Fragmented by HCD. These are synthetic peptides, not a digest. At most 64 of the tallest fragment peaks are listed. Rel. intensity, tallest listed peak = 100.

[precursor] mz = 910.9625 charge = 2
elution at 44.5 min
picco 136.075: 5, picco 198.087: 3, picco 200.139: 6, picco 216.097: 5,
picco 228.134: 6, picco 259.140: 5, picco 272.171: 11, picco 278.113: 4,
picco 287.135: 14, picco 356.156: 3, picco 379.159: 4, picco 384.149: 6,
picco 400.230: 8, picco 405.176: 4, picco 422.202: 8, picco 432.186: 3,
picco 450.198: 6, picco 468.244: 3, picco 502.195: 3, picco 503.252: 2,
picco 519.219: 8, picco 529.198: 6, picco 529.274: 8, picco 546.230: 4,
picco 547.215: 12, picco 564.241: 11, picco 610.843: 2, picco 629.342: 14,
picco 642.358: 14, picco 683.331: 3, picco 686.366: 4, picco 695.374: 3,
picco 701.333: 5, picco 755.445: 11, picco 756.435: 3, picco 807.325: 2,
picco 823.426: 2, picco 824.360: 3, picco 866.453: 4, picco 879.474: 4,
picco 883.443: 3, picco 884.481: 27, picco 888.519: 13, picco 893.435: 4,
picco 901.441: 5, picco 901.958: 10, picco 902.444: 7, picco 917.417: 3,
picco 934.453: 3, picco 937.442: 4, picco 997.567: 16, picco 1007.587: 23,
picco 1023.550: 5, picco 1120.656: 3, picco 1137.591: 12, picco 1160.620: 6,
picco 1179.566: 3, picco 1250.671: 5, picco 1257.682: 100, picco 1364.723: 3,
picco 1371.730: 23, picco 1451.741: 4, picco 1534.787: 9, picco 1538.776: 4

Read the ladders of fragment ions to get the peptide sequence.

Neutral precursor mass: 1819.910 Da, from m/z 910.9625 at charge 2+.

y series (read from the C-terminus; start 19.018, water plus a proton):
y2 272.171: +253.153 = possibly P + R
y3 400.230: +128.059 = Q
y4 529.274: +129.044 = E
y5 642.358: +113.084 = L/I
y6 755.445: +113.087 = L/I
y7 884.481: +129.036 = E
y8 997.567: +113.086 = L/I
y9 1160.620: +163.053 = Y
y10 1257.682: +97.062 = P
y11 1371.730: +114.048 = N
y12 1534.787: +163.057 = Y
MH+ - last y ion: 286.13 = an unresolved gap

b ladder from the N-terminus, baseline proton = 1.007:
b? 216.097: +215.090 = possibly N + T, or Q + S
b? 287.135: +71.038 = A
b? 450.198: +163.063 = Y
b? 564.241: +114.043 = N
b? 824.360: +260.119 = possibly L/I + M(+15.99), or P + Y
b? 937.442: +113.082 = L/I
b? 1179.566: +242.124 = possibly E + L/I, or K + N

The steps fix <215.090>AYNPYLELLEQ<253.153>, where a mass stands for residues that they leave open. Mass does not tell L from I, so L stands for either.

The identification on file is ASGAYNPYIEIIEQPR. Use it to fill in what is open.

215.090 = ASG (calculated 215.091)
253.153 = PR (calculated 253.154)
The peptide's calculated mass is 1819.910 Da.

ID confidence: 0.99
Marked peaks: Y immonium (136.075); b3-H2O (198.087); b3 (216.097); a4 (259.140); y2 (272.171); int. YN (278.113); b4 (287.135); int. SGAY (379.159); y3 (400.230); a5 (422.202); b5-H2O (432.186); b5 (450.198); int. IEQP (468.244); int. PYIE (503.252); y4 (529.274); b6-H2O (546.230); b6-NH3 (547.215); b6 (564.241); y10^2 (629.342); y5 (642.358); y11^2 (686.366); y6 (755.445); b8-NH3 (807.325); b8 (824.360); y7 (884.481); precursor-H2O^2 (901.958); precursor-NH3^2 (902.444); b9 (937.442); y8 (997.567); y9 (1160.620); b11 (1179.566); y10 (1257.682); y11 (1371.730); y12 (1534.787)